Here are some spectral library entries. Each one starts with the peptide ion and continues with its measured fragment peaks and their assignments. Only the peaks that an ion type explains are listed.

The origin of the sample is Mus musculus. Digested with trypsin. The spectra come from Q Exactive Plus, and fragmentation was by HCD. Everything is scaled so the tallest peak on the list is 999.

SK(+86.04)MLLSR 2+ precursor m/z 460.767
112.087 14 immonium R-NH3
158.093 38 y1-NH3
175.119 159 y1
199.181 21 LL-CO internal
201.124 13 LS internal
227.176 15 LL internal
262.152 103 y2
274.177 81 a2
284.162 55 b2-H2O
302.172 217 b2
346.181 14 K(+86.04)M internal
358.211 89 y3-NH3
375.236 153 y3
415.201 18 b3-H2O
417.251 14 y6++
433.212 62 b3
470.312 15 y4-H2O
471.295 20 y4-NH3
488.321 349 y4
601.349 35 y5-H2O
602.337 40 y5-NH3
619.362 999 y5
833.495 28 y6
Est. probability: 90%

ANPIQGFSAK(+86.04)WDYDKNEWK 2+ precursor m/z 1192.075
101.071 80 immonium Q
120.081 88 immonium F
129.102 166 y1-H2O
147.113 77 y1
159.092 132 immonium W
169.061 135 b2-NH3
183.150 999 PI-CO internal
186.088 873 b2
211.144 376 PI internal
255.146 125 a3
266.116 66 b3-NH3
283.141 418 b3
286.178 62 AK(+86.04) internal
288.135 66 EW-CO internal
316.130 48 EW internal
325.189 85 NPI internal
333.155 70 QGF internal
333.193 254 y2
339.203 498 PIQ internal
368.229 176 a4
379.199 106 b4-NH3
396.226 273 b4
401.220 74 K(+86.04)W internal
430.174 63 NEW internal
444.227 73 y3-H2O
507.259 73 b5-NH3
516.247 74 K(+86.04)WD internal
543.295 49 PIQGF internal
576.278 159 y4
580.207 70 WDYD internal
687.352 71 y5-NH3
704.377 301 y5
819.403 144 y6
965.449 57 y7-NH3
982.471 172 y7
1097.485 199 y8
1266.559 52 y9-NH3
1283.577 164 y9
1284.577 169 y9 13C
1497.713 66 y10
1498.727 69 y10 13C
Est. probability: 90%